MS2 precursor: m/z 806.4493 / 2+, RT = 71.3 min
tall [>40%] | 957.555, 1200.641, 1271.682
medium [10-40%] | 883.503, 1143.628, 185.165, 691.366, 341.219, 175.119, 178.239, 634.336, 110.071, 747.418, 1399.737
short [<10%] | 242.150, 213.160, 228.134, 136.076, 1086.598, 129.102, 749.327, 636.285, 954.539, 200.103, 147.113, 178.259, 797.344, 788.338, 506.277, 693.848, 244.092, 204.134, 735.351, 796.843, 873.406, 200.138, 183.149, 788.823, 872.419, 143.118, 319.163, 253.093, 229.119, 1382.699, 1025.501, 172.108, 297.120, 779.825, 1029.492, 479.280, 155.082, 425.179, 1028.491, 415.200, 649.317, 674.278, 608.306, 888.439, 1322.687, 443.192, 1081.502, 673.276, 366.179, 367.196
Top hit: VLQAGGEPIIQMTVR [very high, 99%]
Formula: C70H122N20O21S
Explained intensity: 59%
Cleavages seen: 10 of 14
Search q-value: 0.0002
Peptide ends: one end was not made by the enzyme
Residues the ladder does not order: V1-L2, P8-I9, M12-V14
Peak annotations:
ion	m/z
internal QA-CO	172.108
y1	175.119
a2	185.165
internal QA	200.103
b2	213.160
internal LQ	242.150
internal GGE	244.092
b3	341.219
y8^2	479.280
y4	506.277
y5	634.336
y13-H2O^2	691.366
y6	747.418
y8	957.555
y9	1086.598
y10	1143.628
y11	1200.641
y12	1271.682
y13-NH3	1382.699
y13	1399.737

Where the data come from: organism=Moorella thermoacetica ATCC 39073. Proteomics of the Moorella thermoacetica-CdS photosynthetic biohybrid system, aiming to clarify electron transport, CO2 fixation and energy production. Recorded for this sample: strain: ATCC 39073. Digestion enzyme: trypsin. Fragmentation was carried out by HCD, with Orbitrap Fusion Lumos as the instrument.